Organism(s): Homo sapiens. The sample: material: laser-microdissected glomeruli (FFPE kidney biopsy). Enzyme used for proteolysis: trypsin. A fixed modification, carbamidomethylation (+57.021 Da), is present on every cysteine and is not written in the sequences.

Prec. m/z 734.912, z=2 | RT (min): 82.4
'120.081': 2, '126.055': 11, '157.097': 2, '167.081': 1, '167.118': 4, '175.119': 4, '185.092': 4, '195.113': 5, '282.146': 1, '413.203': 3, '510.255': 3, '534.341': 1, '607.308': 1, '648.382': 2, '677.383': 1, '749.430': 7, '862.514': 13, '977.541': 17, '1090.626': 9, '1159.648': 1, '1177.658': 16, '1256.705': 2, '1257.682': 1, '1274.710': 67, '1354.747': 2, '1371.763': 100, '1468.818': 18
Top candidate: PPPSIDLTNFLVR (firm, 99%)
PTMs: none; Calculated mass: 1467.8086 Da; Share of listed intensity explained: 96%; Source protein: Fibronectin (FN1, P02751); Measured neutral mass: 1467.809 Da
Ions assigned:
Imm-F	120.08
PS-CO internal	157.10
PS-H2O internal	167.08
a2	167.12
y1	175.12
PS internal	185.09
b2	195.11
PPS internal	282.15
PSID internal	413.20
PPSID internal	510.26
y4	534.34
b6	607.31
y5	648.38
y12-H2O++	677.38
y6	749.43
y7	862.51
y8	977.54
y9	1090.63
y10-H2O	1159.65
y10	1177.66
y11-H2O	1256.71
y11-NH3	1257.68
y11	1274.71
y12-NH3	1354.75
y12	1371.76
prec	1468.82